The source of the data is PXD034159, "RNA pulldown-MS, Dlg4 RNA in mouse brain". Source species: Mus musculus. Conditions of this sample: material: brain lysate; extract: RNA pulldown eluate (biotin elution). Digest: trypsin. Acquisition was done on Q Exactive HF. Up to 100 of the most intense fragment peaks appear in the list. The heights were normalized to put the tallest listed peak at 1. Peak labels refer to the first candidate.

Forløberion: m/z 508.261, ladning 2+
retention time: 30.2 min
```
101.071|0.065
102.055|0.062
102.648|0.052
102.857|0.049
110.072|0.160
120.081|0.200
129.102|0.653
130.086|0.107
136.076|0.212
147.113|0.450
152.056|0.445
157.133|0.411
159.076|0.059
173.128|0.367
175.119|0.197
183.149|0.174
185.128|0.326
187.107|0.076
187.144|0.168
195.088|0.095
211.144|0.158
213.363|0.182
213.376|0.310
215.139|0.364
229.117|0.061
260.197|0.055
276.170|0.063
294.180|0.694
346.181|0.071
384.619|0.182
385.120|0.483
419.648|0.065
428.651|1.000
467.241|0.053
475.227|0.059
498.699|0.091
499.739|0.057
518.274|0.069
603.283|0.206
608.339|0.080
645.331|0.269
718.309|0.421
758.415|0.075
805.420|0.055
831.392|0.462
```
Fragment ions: {"y7": 831.392, "y6": 718.309, "a2": 157.133, "b2": 185.128, "y5": 603.283, "y1": 175.119, "y3": 346.181, "imm Q": 101.071, "imm E": 102.055, "y4": 475.227}
Proposed peptide: ALLDQEGNR (99%)
Molecular formula: C41H70N14O16 | Calculated monoisotopic mass: 1014.5094 Da | Intensity explained: 23% | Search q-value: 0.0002 | Neutral mass: 1014.507 Da